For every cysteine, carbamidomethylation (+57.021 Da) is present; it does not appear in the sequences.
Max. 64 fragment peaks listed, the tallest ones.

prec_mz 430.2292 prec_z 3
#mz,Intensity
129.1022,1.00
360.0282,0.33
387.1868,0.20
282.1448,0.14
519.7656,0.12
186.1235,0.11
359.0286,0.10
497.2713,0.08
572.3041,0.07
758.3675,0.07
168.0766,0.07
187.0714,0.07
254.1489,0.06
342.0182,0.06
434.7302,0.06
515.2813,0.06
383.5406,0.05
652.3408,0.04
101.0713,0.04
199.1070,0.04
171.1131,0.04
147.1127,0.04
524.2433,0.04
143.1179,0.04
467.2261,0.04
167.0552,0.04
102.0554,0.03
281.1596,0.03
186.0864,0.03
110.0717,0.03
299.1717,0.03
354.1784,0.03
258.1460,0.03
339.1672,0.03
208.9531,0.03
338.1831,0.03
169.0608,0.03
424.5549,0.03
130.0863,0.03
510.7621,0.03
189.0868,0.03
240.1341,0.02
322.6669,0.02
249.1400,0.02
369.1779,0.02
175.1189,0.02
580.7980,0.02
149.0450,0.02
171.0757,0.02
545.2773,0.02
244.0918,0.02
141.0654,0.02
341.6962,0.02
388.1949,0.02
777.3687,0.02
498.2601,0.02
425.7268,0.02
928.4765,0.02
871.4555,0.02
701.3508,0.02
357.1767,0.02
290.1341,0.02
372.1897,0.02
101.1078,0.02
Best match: KAALQDEKEQ[Deamidated]K
Match probability: 0.60
Not ruled out: KAALQ[Deamidated]DEKEQK (0.05)
Localization is not certain.
Marked peaks, taking the likeliest candidate: 129.1022: y1-H2O+ | 387.1868: y3-H2O+ | 254.1489: b3-NH3+ | 515.2813: y4-H2O+ | 101.0713: Imm-Q | 147.1127: y1+ | 102.0554: Imm-E | 258.1460: y4-H2O++ | 424.5549: parent-NH3+++ | 130.0863: y1-NH3+ | 322.6669: y5-H2O++ | 580.7980: y10++ | 545.2773: y9++ | 777.3687: y6+ | 498.2601: b9-H2O++ | 101.1078: a1+

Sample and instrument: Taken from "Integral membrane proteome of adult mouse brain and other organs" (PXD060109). Origin (species): Mus musculus. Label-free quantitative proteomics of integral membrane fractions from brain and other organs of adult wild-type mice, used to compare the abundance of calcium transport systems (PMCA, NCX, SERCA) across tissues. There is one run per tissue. Sample details: genotype: wild type; material: intestine; extract: integral membrane fraction (carbonate-extracted); time: adult. Digest: trypsin.